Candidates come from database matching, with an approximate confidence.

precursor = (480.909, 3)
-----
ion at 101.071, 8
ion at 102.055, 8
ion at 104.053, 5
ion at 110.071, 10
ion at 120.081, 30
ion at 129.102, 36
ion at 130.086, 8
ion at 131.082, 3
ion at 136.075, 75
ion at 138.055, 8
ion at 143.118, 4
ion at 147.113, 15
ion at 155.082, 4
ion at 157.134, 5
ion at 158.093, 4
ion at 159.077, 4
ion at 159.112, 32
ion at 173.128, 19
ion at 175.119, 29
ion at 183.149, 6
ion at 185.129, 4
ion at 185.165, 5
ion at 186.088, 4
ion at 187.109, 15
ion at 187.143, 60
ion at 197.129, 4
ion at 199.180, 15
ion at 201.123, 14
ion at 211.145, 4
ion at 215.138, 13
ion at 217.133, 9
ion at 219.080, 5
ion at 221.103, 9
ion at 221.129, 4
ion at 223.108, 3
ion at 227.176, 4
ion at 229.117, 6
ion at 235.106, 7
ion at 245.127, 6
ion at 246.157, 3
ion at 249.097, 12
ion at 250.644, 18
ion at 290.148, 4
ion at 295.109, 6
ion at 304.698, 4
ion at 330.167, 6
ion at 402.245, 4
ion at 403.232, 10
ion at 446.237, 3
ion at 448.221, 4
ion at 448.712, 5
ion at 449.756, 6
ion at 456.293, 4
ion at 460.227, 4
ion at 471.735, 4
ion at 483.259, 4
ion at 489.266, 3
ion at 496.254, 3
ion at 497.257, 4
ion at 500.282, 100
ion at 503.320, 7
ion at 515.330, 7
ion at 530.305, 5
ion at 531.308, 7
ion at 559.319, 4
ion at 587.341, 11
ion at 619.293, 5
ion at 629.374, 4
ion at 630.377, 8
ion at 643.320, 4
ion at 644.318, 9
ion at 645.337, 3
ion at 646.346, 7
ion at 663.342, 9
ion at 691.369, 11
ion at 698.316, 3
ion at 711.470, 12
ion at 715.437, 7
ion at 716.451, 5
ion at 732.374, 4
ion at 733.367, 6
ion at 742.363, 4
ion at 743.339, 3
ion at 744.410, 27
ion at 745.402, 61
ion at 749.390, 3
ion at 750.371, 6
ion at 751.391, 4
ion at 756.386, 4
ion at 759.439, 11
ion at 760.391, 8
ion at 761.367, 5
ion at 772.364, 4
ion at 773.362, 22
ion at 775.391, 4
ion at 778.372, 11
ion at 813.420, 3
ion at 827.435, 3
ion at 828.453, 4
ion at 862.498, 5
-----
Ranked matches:
#1 VKDSFNSYPLDR, 99%
Modifications: none; Molecular formula: C64H97N17O21; Explained intensity: 30%; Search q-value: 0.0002; Precursor neutral mass: 1439.705 Da
Fragment matches: 120.081 [Imm-F] | 136.075 [Imm-Y] | 158.093 [y1-17] | 175.119 [y1] | 211.145 [b2-17] | 250.644 [y4^2] | 290.148 [y2] | 403.232 [y3] | 483.259 [y4-17] | 500.282 [y4] | 645.337 [y5-18] | 663.342 [y5] | 732.374 [y6-18] | 750.371 [y6] | 778.372 [b7]
Probable co-eluting peptide: TIDVQINR (2+, m/z 479.77): 215.138 [b2] | 330.167 [b3] | 402.245 [y3] | 530.305 [y4] | 629.374 [y5]

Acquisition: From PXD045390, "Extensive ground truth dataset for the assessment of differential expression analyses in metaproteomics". Digest: trypsin. Instrument used: Orbitrap Exploris 480. Fragmentation used: HCD.